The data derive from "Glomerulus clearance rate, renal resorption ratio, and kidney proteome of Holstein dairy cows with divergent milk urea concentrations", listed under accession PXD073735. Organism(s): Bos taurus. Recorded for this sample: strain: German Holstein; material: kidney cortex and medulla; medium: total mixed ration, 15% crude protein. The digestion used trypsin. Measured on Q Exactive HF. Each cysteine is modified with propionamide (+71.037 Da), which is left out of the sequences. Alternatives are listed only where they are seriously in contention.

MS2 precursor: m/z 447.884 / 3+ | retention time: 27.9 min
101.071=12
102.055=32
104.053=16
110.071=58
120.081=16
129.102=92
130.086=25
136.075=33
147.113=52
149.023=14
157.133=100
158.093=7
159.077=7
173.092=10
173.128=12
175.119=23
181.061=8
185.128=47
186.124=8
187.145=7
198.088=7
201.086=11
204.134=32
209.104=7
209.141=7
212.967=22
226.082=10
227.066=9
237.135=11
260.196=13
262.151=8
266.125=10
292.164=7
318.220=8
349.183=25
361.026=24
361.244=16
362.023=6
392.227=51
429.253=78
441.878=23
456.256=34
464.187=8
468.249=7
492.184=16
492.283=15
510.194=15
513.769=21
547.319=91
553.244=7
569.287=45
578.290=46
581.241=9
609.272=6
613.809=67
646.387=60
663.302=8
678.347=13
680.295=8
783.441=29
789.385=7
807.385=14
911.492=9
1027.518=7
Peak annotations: y1 +K (147.113); y2 +L (260.196); y3 +T (361.244); y4 +M (492.283); y6 +GE (678.347); y7 +E (807.385); y8 2+ +K (468.249); y1-H2O (129.102); y1-NH3 (130.086); y7-H2O (789.385); b2-H2O (226.082); b2-NH3 (227.066); a1 (101.071); precursor-H2O 3+ (441.878); immonium E (102.055); immonium M (104.053); immonium Y (136.075)
Candidates, best first:
  QDYKEGEMTLK (99%)
Mods: none
Molecular formula: C57H92N14O21S
Explained intensity: 26%
Cleavages seen: 7 of 10
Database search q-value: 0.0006
Source protein: Proteasome subunit alpha type-4 (PSMA4, Q3ZCK9)
Neutral mass: 1340.630 Da
Order not fixed by the main ion series: Q1-Y3, G6-E7